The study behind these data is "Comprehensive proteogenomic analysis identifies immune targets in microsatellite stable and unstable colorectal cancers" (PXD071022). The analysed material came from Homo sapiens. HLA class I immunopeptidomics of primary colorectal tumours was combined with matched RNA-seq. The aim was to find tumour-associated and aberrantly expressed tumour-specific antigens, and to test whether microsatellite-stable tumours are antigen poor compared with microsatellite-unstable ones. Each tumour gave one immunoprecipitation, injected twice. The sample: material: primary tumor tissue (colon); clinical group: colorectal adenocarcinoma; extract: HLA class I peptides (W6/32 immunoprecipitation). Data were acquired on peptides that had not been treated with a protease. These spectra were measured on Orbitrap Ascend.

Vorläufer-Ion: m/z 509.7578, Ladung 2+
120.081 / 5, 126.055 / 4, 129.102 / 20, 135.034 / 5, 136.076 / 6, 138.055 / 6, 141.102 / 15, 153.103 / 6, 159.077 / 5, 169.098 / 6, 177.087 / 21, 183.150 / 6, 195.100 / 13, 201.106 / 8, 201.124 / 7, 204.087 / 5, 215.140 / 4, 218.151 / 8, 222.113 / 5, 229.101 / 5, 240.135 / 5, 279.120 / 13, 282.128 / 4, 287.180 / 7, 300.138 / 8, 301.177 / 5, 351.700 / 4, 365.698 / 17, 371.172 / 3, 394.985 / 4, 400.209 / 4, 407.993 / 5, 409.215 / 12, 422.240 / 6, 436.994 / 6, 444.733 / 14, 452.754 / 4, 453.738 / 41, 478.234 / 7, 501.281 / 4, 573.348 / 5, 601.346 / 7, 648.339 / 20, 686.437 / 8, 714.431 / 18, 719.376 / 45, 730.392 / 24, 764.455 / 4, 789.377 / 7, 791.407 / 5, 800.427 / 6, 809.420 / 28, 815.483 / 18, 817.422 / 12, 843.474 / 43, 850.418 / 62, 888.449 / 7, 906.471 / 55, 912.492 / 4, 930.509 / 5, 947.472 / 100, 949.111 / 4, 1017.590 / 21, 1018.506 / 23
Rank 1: APMAGLMEKA (confidence 99%)
Mods: none; Formula: C43H75N11O13S2; Share of listed intensity explained: 36%; Bonds covered: 6 of 9; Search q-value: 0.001; Protein: (E3-independent) E2 ubiquitin-conjugating enzyme (UBE2O, Q9C0C9); Residues whose order the peaks leave open: G5-L6, M7-E8, K9-A10
What each peak is: 947.472 -> y9; 850.418 -> y8; 719.376 -> y7; 1018.506 -> prec; 648.339 -> y6; 141.102 -> a2; 218.151 -> y2; 300.138 -> b3; 478.234 -> y4; 201.124 -> y2-NH3; 169.098 -> b2; 282.128 -> b3-H2O; 371.172 -> b4
Probably co-isolated: LPSRFIESA (2+, m/z 510.28): 177.087 -> y2; 601.346 -> b5; 714.431 -> b6; 809.420 -> y7; 843.474 -> b7; 906.471 -> y8; 930.509 -> b8